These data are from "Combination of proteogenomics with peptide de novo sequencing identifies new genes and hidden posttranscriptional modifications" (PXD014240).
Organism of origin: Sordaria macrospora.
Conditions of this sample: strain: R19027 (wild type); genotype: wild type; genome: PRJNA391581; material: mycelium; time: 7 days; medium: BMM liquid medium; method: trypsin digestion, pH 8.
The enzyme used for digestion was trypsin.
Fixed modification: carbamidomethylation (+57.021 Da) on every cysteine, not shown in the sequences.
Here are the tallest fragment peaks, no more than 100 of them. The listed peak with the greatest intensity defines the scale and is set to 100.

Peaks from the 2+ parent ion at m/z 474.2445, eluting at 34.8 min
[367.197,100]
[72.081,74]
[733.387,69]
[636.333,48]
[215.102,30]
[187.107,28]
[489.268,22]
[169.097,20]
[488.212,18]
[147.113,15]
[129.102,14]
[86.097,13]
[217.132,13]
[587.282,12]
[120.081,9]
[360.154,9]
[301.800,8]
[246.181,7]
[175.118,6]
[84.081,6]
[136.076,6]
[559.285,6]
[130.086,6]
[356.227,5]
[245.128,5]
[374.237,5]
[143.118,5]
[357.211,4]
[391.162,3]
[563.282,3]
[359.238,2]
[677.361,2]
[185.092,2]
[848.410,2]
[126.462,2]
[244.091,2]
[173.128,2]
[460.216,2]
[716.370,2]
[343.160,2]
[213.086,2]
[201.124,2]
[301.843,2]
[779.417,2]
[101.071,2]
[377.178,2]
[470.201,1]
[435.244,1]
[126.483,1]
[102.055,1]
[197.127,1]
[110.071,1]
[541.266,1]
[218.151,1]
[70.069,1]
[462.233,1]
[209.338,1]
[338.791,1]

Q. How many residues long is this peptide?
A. The peptide is 8 residues long.

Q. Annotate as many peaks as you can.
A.
- 72.081: Imm-V
- 84.081: Imm-K-NH3
- 101.071: Imm-Q
- 120.081: Imm-F
- 129.102: y(1)-H2O
- 130.086: y(1)-NH3
- 147.113: y(1)
- 185.092: internal-DP-CO
- 187.107: a(2)
- 213.086: internal-DP
- 215.102: b(2)
- 217.132: internal-PF-CO
- 244.091: internal-DQ
- 245.128: internal-PF
- 246.181: y(2)
- 343.160: internal-DQV
- 356.227: y(3)-H2O
- 357.211: y(3)-NH3
- 360.154: internal-DPF
- 367.197: y(6)++
- 374.237: y(3)
- 391.162: internal-FDQ
- 488.212: internal-PFDQ
- 489.268: y(4)
- 587.282: internal-PFDQV
- 636.333: y(5)
- 733.387: y(6)
- 848.410: y(7)

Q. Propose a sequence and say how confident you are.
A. VDPFDQVK, probability 0.99

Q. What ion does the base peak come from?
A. The signal at m/z 367.197 corresponds to y(6)++, namely the last 6 residues (PFDQVK), charge 2+.

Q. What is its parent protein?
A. Vacuolar protein sorting-associated protein 1 (SMACR_04485, A0A8S8ZX08), residues 406 to 413.

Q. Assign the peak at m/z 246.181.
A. The peak at m/z 246.181 is y(2): the last 2 residues (VK), charge 1+.